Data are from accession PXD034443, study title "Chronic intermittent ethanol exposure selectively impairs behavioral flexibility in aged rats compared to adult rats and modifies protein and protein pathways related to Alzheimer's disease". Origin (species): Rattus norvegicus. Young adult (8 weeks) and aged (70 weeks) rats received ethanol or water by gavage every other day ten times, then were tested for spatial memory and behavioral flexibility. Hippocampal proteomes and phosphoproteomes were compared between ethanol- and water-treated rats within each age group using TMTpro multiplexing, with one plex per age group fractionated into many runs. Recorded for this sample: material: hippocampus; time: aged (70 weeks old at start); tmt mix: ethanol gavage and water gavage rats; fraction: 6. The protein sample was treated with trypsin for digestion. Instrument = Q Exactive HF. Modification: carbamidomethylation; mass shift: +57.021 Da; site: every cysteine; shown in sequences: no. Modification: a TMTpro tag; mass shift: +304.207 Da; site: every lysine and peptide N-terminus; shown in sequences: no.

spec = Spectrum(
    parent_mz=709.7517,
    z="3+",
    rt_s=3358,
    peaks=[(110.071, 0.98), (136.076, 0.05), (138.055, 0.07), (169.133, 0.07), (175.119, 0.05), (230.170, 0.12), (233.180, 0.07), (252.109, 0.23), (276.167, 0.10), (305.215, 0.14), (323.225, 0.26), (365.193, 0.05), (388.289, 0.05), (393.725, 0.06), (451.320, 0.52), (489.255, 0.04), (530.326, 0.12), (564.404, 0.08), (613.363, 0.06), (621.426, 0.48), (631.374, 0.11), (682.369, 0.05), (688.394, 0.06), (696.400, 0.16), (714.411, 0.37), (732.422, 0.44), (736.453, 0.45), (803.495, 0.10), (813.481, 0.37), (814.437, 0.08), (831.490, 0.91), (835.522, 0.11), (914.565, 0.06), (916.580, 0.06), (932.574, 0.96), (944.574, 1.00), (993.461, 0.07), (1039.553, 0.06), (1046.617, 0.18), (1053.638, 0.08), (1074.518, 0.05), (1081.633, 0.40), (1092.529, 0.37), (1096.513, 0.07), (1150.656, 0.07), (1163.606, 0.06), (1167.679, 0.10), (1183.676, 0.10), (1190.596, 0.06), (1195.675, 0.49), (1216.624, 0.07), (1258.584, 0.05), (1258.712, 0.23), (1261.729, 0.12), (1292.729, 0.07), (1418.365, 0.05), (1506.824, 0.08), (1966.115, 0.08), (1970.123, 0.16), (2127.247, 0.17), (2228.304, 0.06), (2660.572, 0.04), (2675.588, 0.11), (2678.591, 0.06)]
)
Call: PQTTVIHNPVDGIK
Match confidence: 0.99
Mods: only the fixed ones
Chemical formula: C83[13C]14H161N21[15N]4O27
Monoisotopic mass: 2126.2345 Da
Precursor error: -0.6 ppm
Explained intensity: 76%
Cleavages seen: 12 of 13
Species: Rattus norvegicus
Specificity: one end was not made by the enzyme
Marked peaks:
b6: 944.57
immonium H: 110.07
y6: 932.57
b5: 831.49
y1: 451.32
b8: 1195.68
y3: 621.43
y4: 736.45
b4: 732.42
b7: 1081.63
b5-H2O: 813.48
b4-H2O: 714.41
int. HN: 252.11
y7: 1046.62
prec: 2127.25
b10²⁺: 696.40
whole tag: 305.22
b2: 530.33
y5: 835.52
b3: 631.37
a8: 1167.68
y8: 1183.68
a5: 803.50
b11: 1506.82
y2: 564.40
a7: 1053.64
b9: 1292.73
b3-H2O: 613.36
y6-H2O: 914.57
a6: 916.58
int. IHN: 365.19